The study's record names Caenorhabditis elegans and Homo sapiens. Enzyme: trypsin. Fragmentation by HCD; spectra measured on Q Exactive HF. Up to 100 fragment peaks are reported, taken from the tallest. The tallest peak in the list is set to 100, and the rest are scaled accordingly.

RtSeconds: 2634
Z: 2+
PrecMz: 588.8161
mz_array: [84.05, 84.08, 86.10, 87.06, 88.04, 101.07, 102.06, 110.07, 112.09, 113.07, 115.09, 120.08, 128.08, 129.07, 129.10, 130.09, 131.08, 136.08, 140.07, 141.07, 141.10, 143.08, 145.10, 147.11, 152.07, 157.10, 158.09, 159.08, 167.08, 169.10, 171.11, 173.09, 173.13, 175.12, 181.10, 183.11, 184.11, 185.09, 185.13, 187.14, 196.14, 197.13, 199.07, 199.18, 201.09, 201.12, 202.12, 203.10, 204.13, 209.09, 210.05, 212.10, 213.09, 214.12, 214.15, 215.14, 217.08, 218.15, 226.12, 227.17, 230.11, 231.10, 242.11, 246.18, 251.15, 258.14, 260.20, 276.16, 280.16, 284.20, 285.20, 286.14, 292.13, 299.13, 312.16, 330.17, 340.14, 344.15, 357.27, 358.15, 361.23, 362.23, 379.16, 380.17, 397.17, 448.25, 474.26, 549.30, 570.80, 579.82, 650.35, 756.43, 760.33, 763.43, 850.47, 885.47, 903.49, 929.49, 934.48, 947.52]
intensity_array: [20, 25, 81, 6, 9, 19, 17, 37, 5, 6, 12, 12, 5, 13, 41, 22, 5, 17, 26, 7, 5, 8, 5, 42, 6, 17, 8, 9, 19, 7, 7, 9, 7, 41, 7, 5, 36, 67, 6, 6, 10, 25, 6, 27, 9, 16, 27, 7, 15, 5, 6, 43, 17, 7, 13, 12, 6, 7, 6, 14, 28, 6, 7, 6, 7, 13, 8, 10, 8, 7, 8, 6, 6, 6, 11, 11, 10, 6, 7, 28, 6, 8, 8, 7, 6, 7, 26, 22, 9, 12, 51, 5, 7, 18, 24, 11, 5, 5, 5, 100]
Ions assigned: {"947.52": "y9", "86.10": "imm(L/I)", "650.35": "y6", "212.10": "b2-H2O", "175.12": "y1", "230.11": "b2", "202.12": "a2", "474.26": "y9^2", "850.47": "y8", "549.30": "y5", "84.05": "imm(Q-NH3)", "101.07": "a1", "763.43": "y7", "213.09": "b2-NH3", "579.82": "p-H2O^2", "158.09": "y1-NH3", "448.25": "y4", "286.14": "internal TPS", "397.17": "b4-NH3", "112.09": "imm(R-NH3)"}
Possible sequences:
  QTPSITTTATR (confidence 99%)
Mods: none
Molecular formula: C48H85N15O19
Calculated monoisotopic mass: 1175.6146 Da
Mass error: +2.6 ppm
Matched intensity: 37%
Bonds covered: 7 of 10
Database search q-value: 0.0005
Protein match: P-type domain-containing protein (aagr-2, Q21750)
Position in protein: 782-792
Organism: Caenorhabditis elegans
Neutral mass: 1175.618 Da